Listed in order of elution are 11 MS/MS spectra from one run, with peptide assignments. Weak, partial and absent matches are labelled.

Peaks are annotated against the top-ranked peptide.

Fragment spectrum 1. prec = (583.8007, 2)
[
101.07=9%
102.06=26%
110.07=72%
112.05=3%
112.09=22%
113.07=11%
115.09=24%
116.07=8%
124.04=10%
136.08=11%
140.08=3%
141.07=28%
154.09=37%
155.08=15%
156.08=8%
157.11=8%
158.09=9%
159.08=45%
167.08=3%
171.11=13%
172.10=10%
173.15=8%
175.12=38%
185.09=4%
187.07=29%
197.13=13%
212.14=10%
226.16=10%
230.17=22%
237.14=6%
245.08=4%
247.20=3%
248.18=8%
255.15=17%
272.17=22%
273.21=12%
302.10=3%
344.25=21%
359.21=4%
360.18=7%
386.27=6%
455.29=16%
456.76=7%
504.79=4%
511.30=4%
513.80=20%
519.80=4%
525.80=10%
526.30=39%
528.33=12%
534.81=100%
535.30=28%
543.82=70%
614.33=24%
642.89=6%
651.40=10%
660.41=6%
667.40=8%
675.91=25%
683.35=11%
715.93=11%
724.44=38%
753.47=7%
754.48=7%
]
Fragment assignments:
| m/z | ion |
|---|---|
| 175.12 | y1+ |
| 272.17 | y2+ |
| 359.21 | y3+ |
| 614.33 | y6+ |
| 386.27 | b1+ |
| 157.11 | y1-H2O+ |
| 158.09 | y1-NH3+ |
| 255.15 | y2-NH3+ |
| 683.35 | y7-H3PO4+ |
| 455.29 | b2-H3PO4+ |
| 360.18 | b4-H2O++ |
| 534.81 | precursor-H3PO4++ |
| 112.09 | immonium R-NH3 |
| 230.17 | whole tag |
Call: (tmt)-RS(ph)PSASPR
P(correct): 0.99
Elemental formula: C42[13C]4H81N15[15N]O17P
Bonds covered: 5 of 7
Source protein: Tau-tubulin kinase 2 (Ttbk2, Q3UVR3)
Order not shown by the fragments: P3-A5

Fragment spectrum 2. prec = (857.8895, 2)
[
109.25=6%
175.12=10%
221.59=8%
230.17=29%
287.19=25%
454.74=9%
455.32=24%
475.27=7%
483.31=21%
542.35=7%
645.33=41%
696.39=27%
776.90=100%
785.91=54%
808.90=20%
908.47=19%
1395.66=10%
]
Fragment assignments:
| m/z | ion |
|---|---|
| 175.12 | y1+ |
| 475.27 | y4+ |
| 287.19 | b1+ |
| 483.31 | b3+ |
| 645.33 | y6-CH4SO+ |
| 696.39 | b6-H3PO4+ |
| 908.47 | b8-H3PO4+ |
| 455.32 | a3+ |
| 808.90 | precursor-H3PO4++ |
| 230.17 | whole tag |
Call: (tmt)-GPVSGS(ph)PDSM(ox)NVSR
P(correct): 0.70
Could also be: (tmt)-GPVS(ph)GSPDSM(ox)NVSR, 0.20
Source protein: Inhibitor of nuclear factor kappa-B kinase subunit beta (Ikbkb, O88351)

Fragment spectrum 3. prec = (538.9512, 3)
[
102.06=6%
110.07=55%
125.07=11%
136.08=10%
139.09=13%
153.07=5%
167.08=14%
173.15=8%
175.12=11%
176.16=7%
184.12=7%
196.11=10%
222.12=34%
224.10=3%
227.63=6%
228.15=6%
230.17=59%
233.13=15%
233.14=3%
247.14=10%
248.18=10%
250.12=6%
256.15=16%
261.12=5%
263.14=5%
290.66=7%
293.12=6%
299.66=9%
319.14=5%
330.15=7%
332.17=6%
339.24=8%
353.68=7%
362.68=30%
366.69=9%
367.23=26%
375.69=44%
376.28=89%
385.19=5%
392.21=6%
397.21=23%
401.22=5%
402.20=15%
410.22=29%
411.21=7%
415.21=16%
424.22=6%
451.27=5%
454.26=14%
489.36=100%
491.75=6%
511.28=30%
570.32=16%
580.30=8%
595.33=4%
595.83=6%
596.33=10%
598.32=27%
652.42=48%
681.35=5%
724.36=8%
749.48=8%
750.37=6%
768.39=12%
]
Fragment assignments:
| m/z | ion |
|---|---|
| 376.28 | y1+ |
| 489.36 | y2+ |
| 652.42 | y3+ |
| 749.48 | y4+ |
| 367.23 | b1+ |
| 184.12 | b1++ |
| 454.26 | b2+ |
| 227.63 | b2++ |
| 511.28 | b3+ |
| 256.15 | b3++ |
| 598.32 | b4+ |
| 299.66 | b4++ |
| 247.14 | b3-H2O++ |
| 580.30 | b4-H2O+ |
| 290.66 | b4-H2O++ |
| 681.35 | b5-H2O+ |
| 768.39 | b6-H3PO4+ |
| 339.24 | a1+ |
| 570.32 | a4+ |
| 233.13 | PY-CO internal |
| 261.12 | PY internal |
| 110.07 | immonium H |
| 136.08 | immonium Y |
| 230.17 | whole tag |
Call: (tmt)-HSGSTS(ph)PYLK(tmt)
P(correct): 0.85
Could also be: (tmt)-HSGST(ph)SPYLK(tmt), 0.15
Elemental formula: C63[13C]8H114N15[15N]2O23P
Bonds covered: 8 of 9
Source protein: Serine/arginine repetitive matrix protein 2 (Srrm2, Q8BTI8)
Order not shown by the fragments: T5-S6

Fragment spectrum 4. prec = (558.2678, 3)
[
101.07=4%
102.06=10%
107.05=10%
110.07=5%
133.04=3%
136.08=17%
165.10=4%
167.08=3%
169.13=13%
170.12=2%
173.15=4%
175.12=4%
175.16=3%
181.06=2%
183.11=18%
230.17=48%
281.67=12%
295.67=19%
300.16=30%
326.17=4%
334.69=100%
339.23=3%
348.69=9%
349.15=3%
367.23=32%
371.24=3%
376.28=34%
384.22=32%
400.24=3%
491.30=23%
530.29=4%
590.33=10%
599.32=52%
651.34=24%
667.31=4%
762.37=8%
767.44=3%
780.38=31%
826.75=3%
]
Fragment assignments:
| m/z | ion |
|---|---|
| 376.28 | y1+ |
| 491.30 | y2+ |
| 651.34 | y3+ |
| 326.17 | y3++ |
| 780.38 | y4+ |
| 367.23 | b1+ |
| 530.29 | b2+ |
| 349.15 | b3++ |
| 762.37 | y4-H2O+ |
| 599.32 | b3-H3PO4+ |
| 300.16 | b3-H3PO4++ |
| 348.69 | b4-H3PO4++ |
| 339.23 | a1+ |
| 102.06 | immonium E |
| 110.07 | immonium H |
| 133.04 | immonium C(cam) |
| 136.08 | immonium Y |
| 230.17 | whole tag |
Call: (tmt)-HYS(ph)PVEC(cam)DK(tmt)
P(correct): 0.99
Elemental formula: C64[13C]8H112N15[15N]2O24PS
Bonds covered: 7 of 8
Source protein: Disks large homolog 2 (Dlg2, Q91XM9)
Order not shown by the fragments: P4-V5

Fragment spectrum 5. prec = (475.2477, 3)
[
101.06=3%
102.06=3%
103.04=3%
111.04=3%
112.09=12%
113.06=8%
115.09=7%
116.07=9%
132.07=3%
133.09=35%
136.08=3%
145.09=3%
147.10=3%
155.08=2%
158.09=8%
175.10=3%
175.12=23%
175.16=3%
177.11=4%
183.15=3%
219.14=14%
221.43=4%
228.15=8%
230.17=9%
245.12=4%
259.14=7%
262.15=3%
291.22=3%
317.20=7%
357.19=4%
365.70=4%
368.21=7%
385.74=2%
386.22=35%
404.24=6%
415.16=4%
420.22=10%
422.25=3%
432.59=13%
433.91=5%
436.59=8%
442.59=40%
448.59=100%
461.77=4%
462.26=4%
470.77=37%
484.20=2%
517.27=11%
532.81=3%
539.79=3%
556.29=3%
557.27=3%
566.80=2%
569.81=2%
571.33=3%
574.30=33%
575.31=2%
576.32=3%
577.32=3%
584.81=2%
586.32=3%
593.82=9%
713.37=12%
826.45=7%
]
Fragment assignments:
| m/z | ion |
|---|---|
| 175.12 | y1+ |
| 262.15 | y2+ |
| 420.22 | y4+ |
| 517.27 | y5+ |
| 259.14 | y5++ |
| 574.30 | y6+ |
| 365.70 | y7++ |
| 422.25 | y8++ |
| 470.77 | y9++ |
| 317.20 | b1+ |
| 484.20 | b2+ |
| 158.09 | y1-NH3+ |
| 245.12 | y2-NH3+ |
| 556.29 | y6-H2O+ |
| 557.27 | y6-NH3+ |
| 713.37 | y7-NH3+ |
| 357.19 | y7-NH3++ |
| 826.45 | y8-NH3+ |
| 461.77 | y9-H2O++ |
| 462.26 | y9-NH3++ |
| 386.22 | b2-H3PO4+ |
| 532.81 | b9-H3PO4++ |
| 576.32 | b10-H3PO4++ |
| 442.59 | precursor-H3PO4+++ |
| 155.08 | GP internal |
| 112.09 | immonium R-NH3 |
| 230.17 | whole tag |
Call: (tmt)-SS(ph)PLRGPGTSR
P(correct): 0.98
Elemental formula: C53[13C]4H100N18[15N]O21P
Bonds covered: 9 of 10
Source protein: Myelin-associated oligodendrocyte basic protein (Mobp, Q9D2P8)
Order not shown by the fragments: G8-T9

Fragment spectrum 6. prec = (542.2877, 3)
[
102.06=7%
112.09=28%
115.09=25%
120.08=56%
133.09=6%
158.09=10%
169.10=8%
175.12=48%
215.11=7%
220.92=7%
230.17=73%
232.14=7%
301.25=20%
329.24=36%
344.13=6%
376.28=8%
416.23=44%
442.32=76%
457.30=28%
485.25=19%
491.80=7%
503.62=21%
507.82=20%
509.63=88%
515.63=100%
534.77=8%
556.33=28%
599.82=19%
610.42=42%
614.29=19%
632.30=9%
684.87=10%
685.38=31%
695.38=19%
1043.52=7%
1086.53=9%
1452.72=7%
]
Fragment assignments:
| m/z | ion |
|---|---|
| 175.12 | y1+ |
| 232.14 | y2+ |
| 416.23 | y4+ |
| 329.24 | b1+ |
| 442.32 | b2+ |
| 610.42 | b4+ |
| 457.30 | b6++ |
| 158.09 | y1-NH3+ |
| 215.11 | y2-NH3+ |
| 485.25 | y5-H3PO4+ |
| 614.29 | y6-H3PO4+ |
| 599.82 | y11-H3PO4++ |
| 556.33 | b8-H3PO4++ |
| 301.25 | a1+ |
| 509.63 | precursor-H3PO4+++ |
| 169.10 | PA internal |
| 102.06 | immonium E |
| 112.09 | immonium R-NH3 |
| 120.08 | immonium F |
| 230.17 | whole tag |
Call: (tmt)-VLPAFRES(ph)PSGR
P(correct): 0.99
Elemental formula: C66[13C]4H115N19[15N]O22P
Bonds covered: 7 of 11
Source protein: Signal-induced proliferation-associated 1-like protein 1 (Sipa1l1, Q8C0T5)
Order not shown by the fragments: P3-A4, F5-R6, E7-S8, P9-S10

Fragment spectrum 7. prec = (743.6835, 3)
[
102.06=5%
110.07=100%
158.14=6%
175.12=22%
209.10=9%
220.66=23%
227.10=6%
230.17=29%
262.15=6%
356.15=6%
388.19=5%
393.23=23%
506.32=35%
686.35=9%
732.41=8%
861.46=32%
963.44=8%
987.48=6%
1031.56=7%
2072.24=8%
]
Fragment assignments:
| m/z | ion |
|---|---|
| 175.12 | y1+ |
| 262.15 | y2+ |
| 393.23 | b1+ |
| 506.32 | b2+ |
| 732.41 | b4+ |
| 861.46 | b5+ |
| 1031.56 | b7+ |
| 963.44 | y9-H3PO4+ |
| 209.10 | AH internal |
| 227.10 | PE internal |
| 356.15 | PEE internal |
| 102.06 | immonium E |
| 110.07 | immonium H |
| 230.17 | whole tag |
Call: (tmt)-YLPEEVAHSDIS(ph)ETSSR
P(correct): 0.30
Could also be: (tmt)-YLPEEVAHS(ph)DISETSSR, 0.25; (tmt)-YLPEEVAHSDISETS(ph)SR, 0.20; (tmt)-YLPEEVAHSDISET(ph)SSR, 0.15
Source protein: Glutamate receptor ionotropic, NMDA 2A (Grin2a, P35436)

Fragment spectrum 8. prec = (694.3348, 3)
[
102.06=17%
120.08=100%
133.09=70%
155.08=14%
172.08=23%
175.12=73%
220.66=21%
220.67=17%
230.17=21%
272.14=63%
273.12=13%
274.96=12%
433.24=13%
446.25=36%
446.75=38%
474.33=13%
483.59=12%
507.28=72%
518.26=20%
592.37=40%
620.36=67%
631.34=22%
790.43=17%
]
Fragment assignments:
| m/z | ion |
|---|---|
| 175.12 | y1+ |
| 518.26 | y4+ |
| 631.34 | y5+ |
| 507.28 | b3+ |
| 620.36 | b4+ |
| 273.12 | y2-NH3+ |
| 790.43 | b6-H2O+ |
| 592.37 | a4+ |
| 102.06 | immonium E |
| 120.08 | immonium F |
| 230.17 | whole tag |
Call: (tmt)-YGGITSFENT(ph)AIEVDR
P(correct): 0.45
Could also be: (tmt)-YGGITS(ph)FENTAIEVDR, 0.30; (tmt)-YGGIT(ph)SFENTAIEVDR, 0.15
Source protein: Sodium-dependent proline transporter (Slc6a7, Q6PGE7)

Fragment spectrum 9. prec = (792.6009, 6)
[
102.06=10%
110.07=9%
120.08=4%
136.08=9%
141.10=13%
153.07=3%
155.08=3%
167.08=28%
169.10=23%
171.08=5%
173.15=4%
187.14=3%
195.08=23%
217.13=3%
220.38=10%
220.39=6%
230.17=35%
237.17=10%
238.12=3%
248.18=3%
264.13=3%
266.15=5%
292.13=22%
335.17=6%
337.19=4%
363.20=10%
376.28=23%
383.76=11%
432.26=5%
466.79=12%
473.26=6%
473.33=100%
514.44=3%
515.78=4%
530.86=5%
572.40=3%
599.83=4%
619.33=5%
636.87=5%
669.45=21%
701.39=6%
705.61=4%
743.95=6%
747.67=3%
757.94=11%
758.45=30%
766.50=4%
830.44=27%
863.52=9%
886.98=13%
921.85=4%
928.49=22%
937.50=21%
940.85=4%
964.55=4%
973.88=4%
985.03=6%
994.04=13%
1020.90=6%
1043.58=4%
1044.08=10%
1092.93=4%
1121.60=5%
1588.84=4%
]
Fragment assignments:
| m/z | ion |
|---|---|
| 376.28 | y1+ |
| 473.33 | y2+ |
| 237.17 | y2++ |
| 572.40 | y3+ |
| 669.45 | y4+ |
| 766.50 | y5+ |
| 383.76 | y5++ |
| 515.78 | y7++ |
| 599.83 | y9++ |
| 473.26 | b2+ |
| 636.87 | b7++ |
| 701.39 | b8++ |
| 830.44 | b10++ |
| 886.98 | b11++ |
| 937.50 | b12++ |
| 994.04 | b13++ |
| 1043.58 | b14++ |
| 921.85 | b20+++ |
| 940.85 | b21+++ |
| 973.88 | b22+++ |
| 466.79 | y7-H3PO4++ |
| 928.49 | b12-H2O++ |
| 985.03 | b13-H2O++ |
| 141.10 | AP-CO internal |
| 169.10 | AP internal |
| 266.15 | PAP internal |
| 337.19 | APAP internal |
| 102.06 | immonium E |
| 230.17 | whole tag |
Call: (tmt)-QDQSVQK(tmt)EEELTLVVVPRPEGVGTESSTAPAPS(ph)PPVPK(tmt)
P(correct): 0.90
Elemental formula: C197[13C]12H345N49[15N]3O70P
Bonds covered: 18 of 37
Source protein: Capping protein inhibiting regulator of actin like (Cracdl, E9Q3M9)
Order not shown by the fragments: Q1-D2, Q3-K7, V15-E20, G23-A29, P30-A31, P32-S33

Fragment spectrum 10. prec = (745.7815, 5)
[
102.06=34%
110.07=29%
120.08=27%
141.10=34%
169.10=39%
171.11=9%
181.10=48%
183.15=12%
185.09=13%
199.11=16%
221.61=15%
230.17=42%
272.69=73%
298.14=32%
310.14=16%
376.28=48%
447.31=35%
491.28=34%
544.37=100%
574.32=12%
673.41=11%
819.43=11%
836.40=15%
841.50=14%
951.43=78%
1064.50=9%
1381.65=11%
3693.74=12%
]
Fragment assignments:
| m/z | ion |
|---|---|
| 376.28 | y1+ |
| 447.31 | y2+ |
| 544.37 | y3+ |
| 272.69 | y3++ |
| 673.41 | y4+ |
| 841.50 | y6+ |
| 491.28 | b3+ |
| 836.40 | b6+ |
| 951.43 | b7+ |
| 1064.50 | b8+ |
| 574.32 | b4-H2O+ |
| 141.10 | PA-CO internal |
| 169.10 | PA internal |
| 171.11 | TP-CO internal |
| 181.10 | TP-H2O internal |
| 185.09 | PS internal |
| 199.11 | TP internal |
| 298.14 | EPA internal |
| 102.06 | immonium E |
| 120.08 | immonium F |
| 230.17 | whole tag |
Call: (tmt)-GGFTEDDLTTDPLLSTS(ph)PSVITPTEPAEPAK(tmt)
P(correct): 0.30
Could also be: (tmt)-GGFTEDDLTTDPLLSTSPSVIT(ph)PTEPAEPAK(tmt), 0.30; (tmt)-GGFTEDDLTTDPLLS(ph)TSPSVITPTEPAEPAK(tmt), 0.10; (tmt)-GGFTEDDLTTDPLLSTSPS(ph)VITPTEPAEPAK(tmt), 0.05

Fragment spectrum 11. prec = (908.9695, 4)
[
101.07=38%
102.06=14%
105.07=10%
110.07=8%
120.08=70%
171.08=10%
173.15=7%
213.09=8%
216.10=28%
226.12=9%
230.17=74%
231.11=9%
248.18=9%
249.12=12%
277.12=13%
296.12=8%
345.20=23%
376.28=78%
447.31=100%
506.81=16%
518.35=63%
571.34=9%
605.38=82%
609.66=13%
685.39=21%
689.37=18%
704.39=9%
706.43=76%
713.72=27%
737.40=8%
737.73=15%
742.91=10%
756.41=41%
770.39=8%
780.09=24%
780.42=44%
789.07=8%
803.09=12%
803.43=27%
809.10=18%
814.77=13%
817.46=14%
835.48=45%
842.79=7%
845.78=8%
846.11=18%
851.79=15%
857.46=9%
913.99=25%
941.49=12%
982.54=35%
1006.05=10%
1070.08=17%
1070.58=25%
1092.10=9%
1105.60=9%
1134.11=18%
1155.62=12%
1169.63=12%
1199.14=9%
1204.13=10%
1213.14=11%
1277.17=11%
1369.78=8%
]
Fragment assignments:
| m/z | ion |
|---|---|
| 376.28 | y1+ |
| 447.31 | y2+ |
| 518.35 | y3+ |
| 605.38 | y4+ |
| 706.43 | y5+ |
| 835.48 | y6+ |
| 982.54 | y7+ |
| 345.20 | b1+ |
| 789.07 | b17+++ |
| 817.46 | y6-H2O+ |
| 506.81 | b5-H3PO4++ |
| 571.34 | b6-H3PO4++ |
| 1369.78 | b8-H3PO4+ |
| 685.39 | b8-H3PO4++ |
| 742.91 | b9-H3PO4++ |
| 913.99 | b12-H3PO4++ |
| 1006.05 | b14-H3PO4++ |
| 1070.08 | b15-H3PO4++ |
| 1105.60 | b16-H3PO4++ |
| 1134.11 | b17-H3PO4++ |
| 1169.63 | b18-H3PO4++ |
| 1213.14 | b19-H3PO4++ |
| 1277.17 | b20-H3PO4++ |
| 216.10 | SQ internal |
| 249.12 | FE-CO internal |
| 277.12 | FE internal |
| 101.07 | immonium Q |
| 102.06 | immonium E |
| 120.08 | immonium F |
| 230.17 | whole tag |
| 1070.58 | b15-H3PO4++ M+1 |
Call: (tmt)-DQK(tmt)LS(ph)ELDDRADALQAGASQFETSAAK(tmt)
P(correct): 0.99
Elemental formula: C143[13C]12H254N38[15N]3O56P
Bonds covered: 9 of 26
Order not shown by the fragments: Q2-G17, A18-Q20

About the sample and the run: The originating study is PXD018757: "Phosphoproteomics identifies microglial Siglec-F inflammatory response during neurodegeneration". The sample analysed here came from Mus musculus. Experimental condition: method: TMT labelled, phosphopeptide enrichment, LC-MS/MS. The proteins were cleaved with trypsin. For these spectra the fragmentation method was HCD.